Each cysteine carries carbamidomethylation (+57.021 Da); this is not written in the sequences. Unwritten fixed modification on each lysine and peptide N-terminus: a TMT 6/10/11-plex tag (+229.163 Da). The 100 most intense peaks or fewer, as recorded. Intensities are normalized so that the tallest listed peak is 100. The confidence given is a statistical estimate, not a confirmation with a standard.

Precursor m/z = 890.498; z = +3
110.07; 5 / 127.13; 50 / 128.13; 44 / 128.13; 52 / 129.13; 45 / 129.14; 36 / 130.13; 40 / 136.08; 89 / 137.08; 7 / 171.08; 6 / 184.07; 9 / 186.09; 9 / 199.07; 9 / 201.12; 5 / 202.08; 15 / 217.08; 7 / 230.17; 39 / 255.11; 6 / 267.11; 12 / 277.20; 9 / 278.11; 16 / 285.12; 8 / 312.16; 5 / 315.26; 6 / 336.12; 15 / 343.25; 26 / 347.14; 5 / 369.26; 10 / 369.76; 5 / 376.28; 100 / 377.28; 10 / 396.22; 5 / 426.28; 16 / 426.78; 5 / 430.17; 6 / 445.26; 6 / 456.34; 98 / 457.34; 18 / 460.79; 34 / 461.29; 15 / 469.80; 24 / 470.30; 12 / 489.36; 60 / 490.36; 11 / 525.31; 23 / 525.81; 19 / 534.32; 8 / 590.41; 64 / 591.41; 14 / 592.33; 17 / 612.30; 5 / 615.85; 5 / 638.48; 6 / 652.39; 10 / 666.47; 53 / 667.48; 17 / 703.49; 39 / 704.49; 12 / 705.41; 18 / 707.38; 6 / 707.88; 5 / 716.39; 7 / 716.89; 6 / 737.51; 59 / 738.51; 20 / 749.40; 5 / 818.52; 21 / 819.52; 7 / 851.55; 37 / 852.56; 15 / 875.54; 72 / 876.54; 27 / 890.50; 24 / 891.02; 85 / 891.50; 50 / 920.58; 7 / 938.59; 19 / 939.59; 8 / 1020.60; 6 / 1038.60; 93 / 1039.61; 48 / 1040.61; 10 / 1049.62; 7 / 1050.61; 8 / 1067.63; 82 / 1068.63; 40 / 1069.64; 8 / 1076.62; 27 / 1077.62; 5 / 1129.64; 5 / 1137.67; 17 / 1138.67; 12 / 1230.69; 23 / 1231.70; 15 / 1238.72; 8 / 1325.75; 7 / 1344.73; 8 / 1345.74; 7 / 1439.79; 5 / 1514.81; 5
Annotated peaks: 376.28 y1 +K, 489.36 y2 +L, 590.41 y3 +T, 703.49 y4 +L, 818.52 y5 +D, 875.54 y6 +G, 1038.60 y7 +Y, 1137.67 y8 +V, 1238.72 y9 +T, 1325.75 y10 +S, 1439.79 y11 +N, 343.25 b1 +I, 456.34 b2 +I, 666.47 b4 +PL, 737.51 b5 +A, 851.55 b6 +N, 938.59 b7 +S, 1067.63 b8 +E, 1230.69 b9 +Y, 1344.73 b10 +N, 1020.60 y7-H2O, 920.58 b7-H2O, 1049.62 b8-H2O, 1050.61 b8-NH3, 1514.81 b12-H2O, 315.26 a1, 638.48 a4, 890.50 p³⁺, 186.09 internal AN, 199.07 internal SE-H2O, 201.12 internal TV, 217.08 internal SE, 278.11 internal YN, 336.12 internal YGD, 396.22 internal PLAN, 612.30 internal PLANSE, 136.08 imm. Y, 230.17 whole tag, 127.13 tag reporter, 128.13 tag reporter, 128.13 tag reporter, 129.13 tag reporter, 129.14 tag reporter, 130.13 tag reporter, 137.08 imm. Y 13C, 377.28 y1 13C, 457.34 b2 13C, 490.36 y2 13C, 591.41 y3 13C, 667.48 b4 13C, 704.49 y4 13C, 738.51 b5 13C, 819.52 y5 13C, 852.56 b6 13C, 876.54 y6 13C, 939.59 b7 13C, 1039.61 y7 13C, 1040.61 y7 13C2, 1068.63 b8 13C, 1069.64 b8 13C2, 1138.67 y8 13C, 1231.70 b9 13C, 1345.74 b10 13C
First choice: IIPLANSEYNSTVYGDLTLK
Est. probability: 60%
Could also be: IIPLANSEYNSTVYGDITIK (confidence 35%)
The sequence fits with Ile and with Leu.

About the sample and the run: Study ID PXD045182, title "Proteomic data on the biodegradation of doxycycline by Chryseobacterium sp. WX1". Source species: Chryseobacterium sp. P567. The sample: strain: WX1; material: cells; time: 24 h; medium: doxycycline degradation medium. The protease here was trypsin. Measured on Orbitrap Exploris 480 (HCD).